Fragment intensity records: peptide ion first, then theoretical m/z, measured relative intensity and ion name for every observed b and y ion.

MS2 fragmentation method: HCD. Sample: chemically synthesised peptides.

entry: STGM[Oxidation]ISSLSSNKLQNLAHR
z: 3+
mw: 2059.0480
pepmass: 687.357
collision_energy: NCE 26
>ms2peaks
> 175.119 | 6% (y1)
> 189.087 | 12% (b2)
> 246.108 | 3% (b3)
> 383.215 | 3% (y3)
> 393.144 | 24% (b4)
> 506.228 | 15% (b5)
> 547.315 | 9% (y9++)
> 610.342 | 6% (y5)
> 634.347 | 24% (y11++)
> 690.889 | 15% (y12++)
> 734.405 | 32% (y13++)
> 738.401 | 6% (y6)
> 777.921 | 100% (y14++)
> 834.463 | 47% (y15++)
> 907.981 | 9% (y16++)
> 936.491 | 47% (y17++)

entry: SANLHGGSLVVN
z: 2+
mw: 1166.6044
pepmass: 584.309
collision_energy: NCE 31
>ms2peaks
> 133.061 | 65% (y1)
> 232.129 | 39% (y2)
> 273.119 | 2% (b3)
> 386.203 | 2% (b4)
> 419.214 | 3% (b9++)
> 468.749 | 3% (b10++)
> 523.262 | 13% (b5)
> 580.284 | 6% (b6)
> 637.305 | 5% (b7)
> 724.337 | 18% (b8)
> 837.421 | 56% (b9)
> 936.490 | 100% (b10)
> 1035.558 | 22% (b11)

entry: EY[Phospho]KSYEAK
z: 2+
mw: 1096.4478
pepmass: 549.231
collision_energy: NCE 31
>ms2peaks
> 147.113 | 63% (y1)
> 218.150 | 100% (y2)
> 347.193 | 8% (y3)
> 373.080 | 6% (b2)
> 484.710 | 28% (y7++)
> 510.256 | 11% (y4)
> 597.288 | 47% (y5)
> 725.383 | 35% (y6)
> 880.312 | 18% (b6)

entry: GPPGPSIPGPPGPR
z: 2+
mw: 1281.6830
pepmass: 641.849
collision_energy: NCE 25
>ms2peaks
> 155.081 | 44% (b2)
> 252.134 | 8% (b3)
> 309.156 | 19% (b4)
> 406.208 | 1% (b5)
> 487.775 | 6% (y10++)
> 493.241 | 3% (b6)
> 523.299 | 2% (y5)
> 564.812 | 36% (y12++)
> 580.320 | 2% (y6)
> 606.325 | 36% (b7)
> 613.338 | 26% (y13++)
> 677.373 | 74% (y7)
> 760.399 | 1% (b9)
> 790.457 | 4% (y8)
> 877.489 | 2% (y9)
> 974.542 | 28% (y10)
> 1031.563 | 24% (y11)
> 1128.616 | 100% (y12)

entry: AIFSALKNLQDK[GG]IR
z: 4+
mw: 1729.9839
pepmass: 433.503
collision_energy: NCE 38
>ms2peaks
> 175.119 | 46% (y1)
> 185.128 | 27% (b2)
> 288.203 | 28% (y2)
> 530.341 | 42% (y3)
> 564.828 | 25% (y8++)
> 621.370 | 7% (y9++)
> 645.368 | 69% (y4)
> 700.404 | 15% (y11++)
> 773.426 | 60% (y5)
> 886.510 | 71% (y6)
> 1000.553 | 100% (y7)
> 1128.648 | 31% (y8)

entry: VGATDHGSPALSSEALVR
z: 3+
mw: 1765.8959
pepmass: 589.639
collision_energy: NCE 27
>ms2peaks
> 157.097 | 7% (b2)
> 175.119 | 9% (y1)
> 228.134 | 2% (b3)
> 274.187 | 7% (y2)
> 329.182 | 18% (b4)
> 337.695 | 5% (y6++)
> 381.211 | 3% (y7++)
> 387.271 | 12% (y3)
> 411.691 | 10% (b9++)
> 437.753 | 3% (y8++)
> 447.209 | 29% (b10++)
> 458.309 | 39% (y4)
> 503.751 | 14% (b11++)
> 521.798 | 10% (y10++)
> 547.267 | 13% (b12++)
> 581.268 | 3% (b6)
> 587.351 | 31% (y5)
> 590.783 | 2% (b13++)
> 638.289 | 2% (b7)
> 655.305 | 1% (b14++)
> 662.354 | 2% (y13++)
> 674.383 | 75% (y6)
> 690.823 | 2% (b15++)
> 719.868 | 3% (y14++)
> 725.321 | 17% (b8)
> 761.415 | 100% (y7)
> 770.392 | 4% (y15++)
> 796.899 | 4% (b17++)
> 805.910 | 12% (y16++)
> 822.374 | 2% (b9)
> 834.421 | 34% (y17++)
> 874.499 | 25% (y8)
> 893.411 | 67% (b10)
> 945.536 | 7% (y9)
> 1006.495 | 20% (b11)
> 1042.589 | 5% (y10)
> 1093.527 | 5% (b12)

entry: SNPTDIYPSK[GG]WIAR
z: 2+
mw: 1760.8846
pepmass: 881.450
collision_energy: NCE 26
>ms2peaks
> 175.119 | 3% (y1)
> 202.082 | 10% (b2)
> 246.156 | 4% (y2)
> 400.183 | 2% (b4)
> 486.275 | 3% (y7++)
> 515.210 | 11% (b5)
> 545.319 | 6% (y4)
> 628.294 | 17% (b6)
> 732.386 | 2% (y11++)
> 780.912 | 97% (y12++)
> 791.357 | 12% (b7)
> 874.489 | 4% (y6)
> 971.542 | 100% (y7)
> 1134.605 | 66% (y8)
> 1247.690 | 17% (y9)
> 1362.716 | 16% (y10)
> 1463.764 | 5% (y11)
> 1560.817 | 8% (y12)

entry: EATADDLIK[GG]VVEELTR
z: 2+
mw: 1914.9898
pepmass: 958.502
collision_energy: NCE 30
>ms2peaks
> 175.119 | 8% (y1)
> 201.087 | 6% (b2)
> 276.167 | 11% (y2)
> 302.135 | 8% (b3)
> 373.172 | 2% (b4)
> 389.251 | 11% (y3)
> 488.199 | 3% (b5)
> 518.293 | 20% (y4)
> 544.309 | 4% (y8++)
> 600.851 | 5% (y9++)
> 603.226 | 11% (b6)
> 647.336 | 35% (y5)
> 657.393 | 3% (y10++)
> 714.906 | 5% (y11++)
> 716.310 | 22% (b7)
> 746.404 | 53% (y6)
> 772.420 | 5% (y12++)
> 807.938 | 9% (y13++)
> 829.394 | 11% (b8)
> 845.473 | 65% (y7)
> 858.462 | 13% (y14++)
> 871.446 | 2% (b15++)
> 893.981 | 3% (y15++)
> 1071.532 | 7% (b9)
> 1087.611 | 100% (y8)
> 1170.600 | 5% (b10)
> 1200.695 | 42% (y9)
> 1269.668 | 3% (b11)
> 1313.779 | 13% (y10)
> 1398.711 | 1% (b12)
> 1428.806 | 13% (y11)
> 1543.833 | 13% (y12)
> 1614.870 | 6% (y13)
> 1715.917 | 1% (y14)

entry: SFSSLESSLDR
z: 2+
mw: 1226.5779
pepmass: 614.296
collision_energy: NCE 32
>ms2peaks
> 175.119 | 26% (y1)
> 235.108 | 56% (b2)
> 290.146 | 5% (y2)
> 322.140 | 12% (b3)
> 403.230 | 5% (y3)
> 409.172 | 2% (b4)
> 490.262 | 14% (y4)
> 577.294 | 58% (y5)
> 706.337 | 75% (y6)
> 819.421 | 33% (y7)
> 906.453 | 40% (y8)
> 993.485 | 100% (y9)

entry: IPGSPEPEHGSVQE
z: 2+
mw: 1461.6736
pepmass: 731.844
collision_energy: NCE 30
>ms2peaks
> 148.060 | 4% (y1)
> 211.144 | 11% (b2)
> 268.166 | 9% (b3)
> 276.119 | 22% (y2)
> 375.187 | 6% (y3)
> 501.238 | 6% (b10++)
> 519.241 | 5% (y5)
> 544.754 | 13% (b11++)
> 554.749 | 7% (y10++)
> 581.293 | 10% (b6)
> 594.288 | 7% (b12++)
> 598.265 | 4% (y11++)
> 656.300 | 14% (y6)
> 658.318 | 19% (b13++)
> 675.302 | 100% (y13++)
> 882.395 | 30% (y8)
> 944.447 | 7% (b9)
> 1001.469 | 3% (b10)
> 1088.501 | 7% (b11)
> 1108.491 | 44% (y10)
> 1187.569 | 12% (b12)
> 1195.523 | 6% (y11)
> 1252.544 | 24% (y12)
> 1349.597 | 9% (y13)

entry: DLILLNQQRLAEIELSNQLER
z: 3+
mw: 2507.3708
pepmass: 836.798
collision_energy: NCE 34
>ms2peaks
> 175.119 | 33% (y1)
> 229.118 | 100% (b2)
> 304.162 | 11% (y2)
> 342.202 | 96% (b3)
> 417.246 | 9% (y3)
> 455.286 | 34% (b4)
> 545.304 | 8% (y4)
> 547.819 | 9% (b9++)
> 568.370 | 6% (b5)
> 604.362 | 2% (b10++)
> 639.880 | 2% (b11++)
> 659.347 | 24% (y5)
> 682.413 | 1% (b6)
> 704.401 | 3% (b12++)
> 746.379 | 62% (y6)
> 785.931 | 11% (y13++)
> 810.472 | 1% (b7)
> 825.465 | 2% (b14++)
> 849.960 | 9% (y14++)
> 859.463 | 51% (y7)
> 913.990 | 11% (y15++)
> 925.523 | 2% (b16++)
> 938.531 | 3% (b8)
> 971.011 | 70% (y16++)
> 988.506 | 45% (y8)
> 1027.553 | 74% (y17++)
> 1084.095 | 91% (y18++)
> 1094.632 | 6% (b9)
> 1101.590 | 20% (y9)
> 1140.637 | 16% (y19++)
> 1167.637 | 1% (b20++)
> 1207.716 | 2% (b10)
> 1230.632 | 16% (y10)
> 1278.753 | 6% (b11)
> 1301.670 | 9% (y11)
> 1407.795 | 16% (b12)
> 1414.754 | 6% (y12)
> 1520.880 | 2% (b13)
> 1649.922 | 2% (b14)

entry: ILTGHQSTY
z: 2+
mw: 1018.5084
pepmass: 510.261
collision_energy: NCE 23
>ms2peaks
> 182.081 | 29% (y1)
> 227.175 | 45% (b2)
> 283.129 | 9% (y2)
> 328.223 | 4% (b3)
> 370.161 | 1% (y3)
> 419.725 | 6% (b8++)
> 453.719 | 6% (y8++)
> 498.219 | 2% (y4)
> 522.303 | 2% (b5)
> 635.278 | 4% (y5)
> 650.362 | 3% (b6)
> 692.300 | 8% (y6)
> 737.394 | 8% (b7)
> 793.348 | 100% (y7)
> 838.442 | 21% (b8)
> 906.432 | 17% (y8)

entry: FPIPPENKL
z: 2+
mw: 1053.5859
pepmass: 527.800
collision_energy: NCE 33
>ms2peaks
> 132.102 | 4% (y1)
> 245.128 | 33% (b2)
> 260.197 | 2% (y2)
> 349.198 | 21% (y6++)
> 358.213 | 7% (b3)
> 374.240 | 2% (y3)
> 454.266 | 2% (y8++)
> 455.265 | 2% (b4)
> 600.335 | 11% (y5)
> 681.361 | 2% (b6)
> 697.388 | 100% (y6)
> 795.404 | 3% (b7)
> 810.472 | 7% (y7)
> 907.525 | 1% (y8)

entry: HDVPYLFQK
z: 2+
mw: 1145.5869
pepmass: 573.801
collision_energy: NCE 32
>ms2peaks
> 147.113 | 21% (y1)
> 253.093 | 100% (b2)
> 275.171 | 18% (y2)
> 352.162 | 57% (b3)
> 363.184 | 3% (b6++)
> 422.240 | 26% (y3)
> 449.214 | 5% (b4)
> 535.324 | 11% (y4)
> 612.278 | 26% (b5)
> 698.387 | 6% (y5)
> 725.362 | 43% (b6)
> 795.440 | 59% (y6)
> 872.430 | 20% (b7)
> 894.508 | 26% (y7)
> 1000.489 | 5% (b8)
> 1009.535 | 23% (y8)